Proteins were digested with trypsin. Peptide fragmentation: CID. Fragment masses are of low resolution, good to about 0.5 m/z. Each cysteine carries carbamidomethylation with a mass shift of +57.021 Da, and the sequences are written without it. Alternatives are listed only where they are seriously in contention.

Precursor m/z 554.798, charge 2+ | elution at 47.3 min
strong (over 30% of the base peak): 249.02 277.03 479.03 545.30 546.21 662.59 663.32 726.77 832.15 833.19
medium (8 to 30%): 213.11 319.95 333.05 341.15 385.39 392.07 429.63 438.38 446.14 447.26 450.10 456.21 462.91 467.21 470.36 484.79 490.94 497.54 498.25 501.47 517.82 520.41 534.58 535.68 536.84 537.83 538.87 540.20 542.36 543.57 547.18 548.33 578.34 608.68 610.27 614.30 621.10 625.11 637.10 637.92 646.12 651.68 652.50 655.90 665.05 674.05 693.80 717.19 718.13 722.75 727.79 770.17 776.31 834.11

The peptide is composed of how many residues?
10 residues long.

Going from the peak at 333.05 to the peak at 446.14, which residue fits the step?
The residue matching the gap of 113.09 is leucine or isoleucine (L/I), residue mass 113.08.

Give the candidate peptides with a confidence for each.
LYDASLLEGK 0.99

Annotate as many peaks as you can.
y3	333.05
y4	446.14
y6	646.12
y7	717.19
y8	832.15
b2	277.03
b3	392.07
b4	462.91
b6	663.32
b7	776.31
a2	249.02
parent-H2O^2+	545.30
y8 M+1	833.19

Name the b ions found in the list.
b2, b3, b4, b6 and b7.